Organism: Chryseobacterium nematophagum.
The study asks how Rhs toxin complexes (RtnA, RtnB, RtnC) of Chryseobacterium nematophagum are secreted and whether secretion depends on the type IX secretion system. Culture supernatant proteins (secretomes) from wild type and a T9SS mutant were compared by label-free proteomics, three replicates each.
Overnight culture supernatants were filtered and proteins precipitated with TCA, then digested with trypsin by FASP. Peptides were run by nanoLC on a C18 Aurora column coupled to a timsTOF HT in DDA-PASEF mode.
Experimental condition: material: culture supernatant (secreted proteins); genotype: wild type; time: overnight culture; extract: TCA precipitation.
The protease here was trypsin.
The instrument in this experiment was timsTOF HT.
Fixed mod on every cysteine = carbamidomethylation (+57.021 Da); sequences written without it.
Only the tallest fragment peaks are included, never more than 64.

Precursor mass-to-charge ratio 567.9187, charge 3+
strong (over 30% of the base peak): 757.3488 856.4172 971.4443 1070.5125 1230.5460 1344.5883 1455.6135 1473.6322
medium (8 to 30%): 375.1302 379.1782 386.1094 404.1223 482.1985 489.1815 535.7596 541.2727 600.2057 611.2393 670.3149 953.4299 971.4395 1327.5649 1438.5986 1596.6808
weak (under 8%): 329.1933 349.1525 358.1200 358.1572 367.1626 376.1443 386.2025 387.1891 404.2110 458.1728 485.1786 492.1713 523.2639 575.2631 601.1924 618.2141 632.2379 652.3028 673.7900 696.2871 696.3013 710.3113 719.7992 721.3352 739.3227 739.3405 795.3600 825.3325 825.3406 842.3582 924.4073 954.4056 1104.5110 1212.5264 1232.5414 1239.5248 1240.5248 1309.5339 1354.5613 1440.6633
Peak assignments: y3 404.2110, y4 541.2727, y5 670.3149, y6 757.3488, y6^2+ 379.1782, y7 856.4172, y8 971.4443, y9 1070.5125, y9^2+ 535.7596, y10 1230.5460, y11 1344.5883, y12 1473.6322, b3 358.1572, b5 632.2379, y3-18 386.2025, y3-17 387.1891, y4-18 523.2639, y5-18 652.3028, y6-18 739.3405, y8-18 953.4299, y10-18 1212.5264, y11-17 1327.5649, y12-18 1455.6135, internal ENC 404.1223, internal SEHQ 482.1985
Sequence: DLENCVDVSEHQEK (prob. 0.99)
Elemental formula: C68H108N20O29S
Theoretical neutral mass: 1700.7312 Da
Precursor error: +1.8 ppm
Explained intensity: 72%
Backbone bonds with an ion: 10 of 13
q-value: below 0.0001
Taxon: Chryseobacterium nematophagum
Precursor neutral mass: 1700.734 Da
Order not shown by the fragments: D1-L2, Q12-K14